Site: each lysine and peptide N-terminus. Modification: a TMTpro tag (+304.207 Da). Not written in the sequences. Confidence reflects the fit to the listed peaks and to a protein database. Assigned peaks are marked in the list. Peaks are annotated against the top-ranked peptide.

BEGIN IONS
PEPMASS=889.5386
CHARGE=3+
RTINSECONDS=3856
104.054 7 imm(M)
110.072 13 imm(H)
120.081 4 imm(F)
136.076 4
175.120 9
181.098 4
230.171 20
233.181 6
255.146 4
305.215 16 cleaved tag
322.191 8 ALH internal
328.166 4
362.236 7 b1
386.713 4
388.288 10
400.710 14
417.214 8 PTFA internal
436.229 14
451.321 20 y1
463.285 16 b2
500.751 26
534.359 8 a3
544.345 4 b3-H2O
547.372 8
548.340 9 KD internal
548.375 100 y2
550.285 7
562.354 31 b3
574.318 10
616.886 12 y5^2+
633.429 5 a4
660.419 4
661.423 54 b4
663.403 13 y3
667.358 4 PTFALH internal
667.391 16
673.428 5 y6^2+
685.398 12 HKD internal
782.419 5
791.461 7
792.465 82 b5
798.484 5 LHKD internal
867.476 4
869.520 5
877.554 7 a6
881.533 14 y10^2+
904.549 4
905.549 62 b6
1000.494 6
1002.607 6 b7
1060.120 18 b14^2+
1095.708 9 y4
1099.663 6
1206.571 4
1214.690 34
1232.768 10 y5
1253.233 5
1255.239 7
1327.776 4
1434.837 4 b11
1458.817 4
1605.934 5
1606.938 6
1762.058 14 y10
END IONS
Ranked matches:
1) GTVVMIPTFALHKDPK (0.99)
Molecular formula: C105[13C]21H207N23[15N]6O30S | Precursor mass error: +4.8 ppm | Bonds covered: 13 of 15 | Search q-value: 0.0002 | Species: Mus musculus | Measured neutral mass: 2665.594 Da | Residues whose order the peaks leave open: T8-A10

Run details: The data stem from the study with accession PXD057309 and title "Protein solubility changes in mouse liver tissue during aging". Sample species: Mus musculus. Conditions of this sample: run type: fraction series; material: liver; fraction: 22. The enzyme used for digestion was trypsin. Spectra from Orbitrap Exploris 480, fragmentation method HCD.